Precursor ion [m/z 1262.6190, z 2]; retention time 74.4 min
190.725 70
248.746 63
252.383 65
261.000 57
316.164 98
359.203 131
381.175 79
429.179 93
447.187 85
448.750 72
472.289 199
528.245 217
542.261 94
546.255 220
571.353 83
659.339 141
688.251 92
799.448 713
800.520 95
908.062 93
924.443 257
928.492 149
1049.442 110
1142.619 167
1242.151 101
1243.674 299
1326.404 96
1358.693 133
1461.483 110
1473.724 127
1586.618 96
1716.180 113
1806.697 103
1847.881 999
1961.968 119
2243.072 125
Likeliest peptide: ETVSFIPNYDDTTLEPMVLPSR
Assignment confidence: 0.90
Modifications: none
Chemical formula: C112H174N26O38S
Calculated mass: 2523.2203 Da
Bond coverage: 10 of 21
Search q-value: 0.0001
Precursor neutral mass: 2523.223 Da
Residues whose order the peaks leave open: E1-I6, P7-Y9, T13-L14, P16-M17, P20-R22
Annotated peaks: y3+ at 359.203, y4+ at 472.289, y5+ at 571.353, y7+ at 799.448, y8+ at 928.492, y10+ at 1142.619, y11+ at 1243.674, y12+ at 1358.693, y13+ at 1473.724, y16+ at 1847.881, y16++ at 924.443, b5-H2O+ at 546.255, b6-H2O+ at 659.339

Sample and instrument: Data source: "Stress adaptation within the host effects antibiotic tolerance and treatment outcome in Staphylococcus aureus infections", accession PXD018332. This one is from Staphylococcus aureus. Experimental condition: extract: insoluble protein fraction, trypsin digest. Proteins were subjected to digestion with trypsin. Instrument = Q Exactive.